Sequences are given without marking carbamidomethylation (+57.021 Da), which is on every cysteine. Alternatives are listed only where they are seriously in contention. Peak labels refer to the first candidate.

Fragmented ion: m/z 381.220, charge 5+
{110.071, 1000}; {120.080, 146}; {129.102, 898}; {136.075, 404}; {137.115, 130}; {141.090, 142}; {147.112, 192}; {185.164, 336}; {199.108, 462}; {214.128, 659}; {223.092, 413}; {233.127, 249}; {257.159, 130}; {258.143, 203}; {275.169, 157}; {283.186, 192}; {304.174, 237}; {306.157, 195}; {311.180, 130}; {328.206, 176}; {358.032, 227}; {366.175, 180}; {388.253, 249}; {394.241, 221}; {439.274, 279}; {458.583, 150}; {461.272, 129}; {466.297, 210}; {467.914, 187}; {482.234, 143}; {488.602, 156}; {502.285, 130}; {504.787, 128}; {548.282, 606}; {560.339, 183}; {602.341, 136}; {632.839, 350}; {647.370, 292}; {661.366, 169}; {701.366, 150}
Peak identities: 147.112 [y1 +K], 275.169 [y2 +Q], 388.253 [y3 +I], 502.285 [y8²⁺], 602.341 [y10²⁺ +SL], 488.602 [y12³⁺ +PY], 214.128 [b2 +RG], 311.180 [b3 +P], 439.274 [b4 +K], 632.839 [b11²⁺], 701.366 [b12²⁺ +H], 467.914 [b12³⁺], 129.102 [y1-H2O], 257.159 [y2-H2O], 258.143 [y2-NH3], 283.186 [a3], 366.175 [int HLD], 110.071 [imm H], 136.075 [imm Y]
Match: RGPKPYSLHLDHIIQK - very strong
PTMs: none
Chemical formula: C87H140N26O22
Calculated monoisotopic mass: 1901.0636 Da
Backbone bonds with an ion: 10 of 15
Order not fixed by the main ion series: R1-G2, P5-Y6, S7-L8, H9-D11

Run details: The analysed material came from Homo sapiens. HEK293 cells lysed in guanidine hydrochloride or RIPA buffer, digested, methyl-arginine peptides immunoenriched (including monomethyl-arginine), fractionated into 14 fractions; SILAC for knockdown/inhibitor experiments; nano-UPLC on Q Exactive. Experimental condition: strain: HEK293; material: cells; method: SILAC labelling; fraction: 06. The digesting enzyme was trypsin. Spectra were acquired by HCD fragmentation.